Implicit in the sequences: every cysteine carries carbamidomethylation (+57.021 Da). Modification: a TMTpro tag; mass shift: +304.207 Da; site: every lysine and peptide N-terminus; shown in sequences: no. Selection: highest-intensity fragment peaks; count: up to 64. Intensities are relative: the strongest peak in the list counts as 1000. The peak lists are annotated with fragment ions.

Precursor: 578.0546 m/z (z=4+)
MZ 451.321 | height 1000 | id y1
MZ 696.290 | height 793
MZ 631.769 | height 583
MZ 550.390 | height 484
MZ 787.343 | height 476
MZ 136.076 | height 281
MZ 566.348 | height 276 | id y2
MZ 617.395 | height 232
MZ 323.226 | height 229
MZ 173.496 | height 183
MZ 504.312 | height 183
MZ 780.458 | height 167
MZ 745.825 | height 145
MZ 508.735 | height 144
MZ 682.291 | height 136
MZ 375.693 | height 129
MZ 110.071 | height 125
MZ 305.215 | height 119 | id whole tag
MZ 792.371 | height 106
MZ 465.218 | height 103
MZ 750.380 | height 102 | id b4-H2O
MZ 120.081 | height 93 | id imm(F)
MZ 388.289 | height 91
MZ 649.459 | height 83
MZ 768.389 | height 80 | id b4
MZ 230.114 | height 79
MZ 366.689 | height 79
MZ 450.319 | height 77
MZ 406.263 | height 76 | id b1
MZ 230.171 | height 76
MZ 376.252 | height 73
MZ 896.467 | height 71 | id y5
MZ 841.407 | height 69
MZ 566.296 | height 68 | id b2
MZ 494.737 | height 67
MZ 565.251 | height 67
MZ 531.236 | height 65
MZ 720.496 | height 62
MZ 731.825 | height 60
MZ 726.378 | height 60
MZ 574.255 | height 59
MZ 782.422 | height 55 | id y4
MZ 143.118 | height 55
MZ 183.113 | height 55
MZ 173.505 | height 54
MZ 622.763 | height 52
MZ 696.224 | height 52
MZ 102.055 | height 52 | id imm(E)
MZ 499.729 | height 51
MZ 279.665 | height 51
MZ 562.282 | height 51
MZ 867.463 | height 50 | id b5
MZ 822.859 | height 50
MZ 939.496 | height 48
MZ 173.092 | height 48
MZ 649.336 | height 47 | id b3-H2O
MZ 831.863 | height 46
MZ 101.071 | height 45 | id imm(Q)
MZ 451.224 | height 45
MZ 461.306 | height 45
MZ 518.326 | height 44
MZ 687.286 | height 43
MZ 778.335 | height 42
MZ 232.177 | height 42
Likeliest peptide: TCTTVAFTQVNSEDK [confident]
Monoisotopic mass: 2308.1866 Da
Share of listed intensity explained: 25%
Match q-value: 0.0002
Organism: Mus musculus
Neutral mass: 2308.189 Da

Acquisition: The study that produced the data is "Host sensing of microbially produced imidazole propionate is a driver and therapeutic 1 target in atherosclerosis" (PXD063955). The material is from Mus musculus. The sample was digested using trypsin. Instrument: Orbitrap Fusion (fragmentation by HCD).